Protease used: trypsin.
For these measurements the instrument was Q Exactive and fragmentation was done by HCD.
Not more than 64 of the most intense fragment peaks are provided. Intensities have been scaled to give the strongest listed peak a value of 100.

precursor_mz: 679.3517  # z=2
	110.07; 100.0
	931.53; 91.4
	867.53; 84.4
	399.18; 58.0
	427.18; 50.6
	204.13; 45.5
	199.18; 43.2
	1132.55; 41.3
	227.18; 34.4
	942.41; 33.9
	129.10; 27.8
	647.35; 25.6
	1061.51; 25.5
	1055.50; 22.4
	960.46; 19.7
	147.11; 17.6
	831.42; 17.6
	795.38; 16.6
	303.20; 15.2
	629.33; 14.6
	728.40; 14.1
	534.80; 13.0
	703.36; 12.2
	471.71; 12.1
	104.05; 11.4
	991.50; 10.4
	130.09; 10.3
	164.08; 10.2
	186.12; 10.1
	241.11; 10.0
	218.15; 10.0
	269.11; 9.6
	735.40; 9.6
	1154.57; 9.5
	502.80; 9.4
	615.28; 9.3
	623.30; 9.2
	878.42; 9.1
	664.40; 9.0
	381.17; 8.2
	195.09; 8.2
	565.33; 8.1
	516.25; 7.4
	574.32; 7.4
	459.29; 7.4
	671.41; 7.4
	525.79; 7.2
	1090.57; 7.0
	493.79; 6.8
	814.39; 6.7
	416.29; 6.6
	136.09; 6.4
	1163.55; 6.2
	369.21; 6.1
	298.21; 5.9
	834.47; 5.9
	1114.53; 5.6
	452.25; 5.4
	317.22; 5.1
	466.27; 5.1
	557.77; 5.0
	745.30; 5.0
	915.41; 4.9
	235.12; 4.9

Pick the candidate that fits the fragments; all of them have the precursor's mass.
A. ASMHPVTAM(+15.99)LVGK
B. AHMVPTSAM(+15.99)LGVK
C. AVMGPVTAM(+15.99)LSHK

Answer A: ASMHPVTAM(+15.99)LVGK.

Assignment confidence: very high, 99%
Fragment ions: 104.05 immonium M; 110.07 immonium H; 129.10 y1-H2O; 130.09 y1-NH3; 147.11 y1; 186.12 y2-H2O; 204.13 y2; 235.12 internal HP; 241.11 internal MH-CO; 269.11 internal MH; 303.20 y3; 369.21 internal PVTA; 399.18 a4; 416.29 y4; 427.18 b4; 466.27 y9(2+); 471.71 b9(2+); 502.80 y10-CH4SO(2+); 516.25 internal PVTAM(+15.99); 525.79 y10-H2O(2+); 534.80 y10(2+); 623.30 b6; 629.33 internal PVTAM(+15.99)L; 647.35 p-CH4SO(2+); 671.41 y7-CH4SO; 735.40 y7; 795.38 b8; 834.47 y8; 867.53 y9-CH4SO; 878.42 b9-CH4SO; 931.53 y9; 942.41 b9; 991.50 b10-CH4SO; 1055.50 b10; 1090.57 b11-CH4SO; 1154.57 b11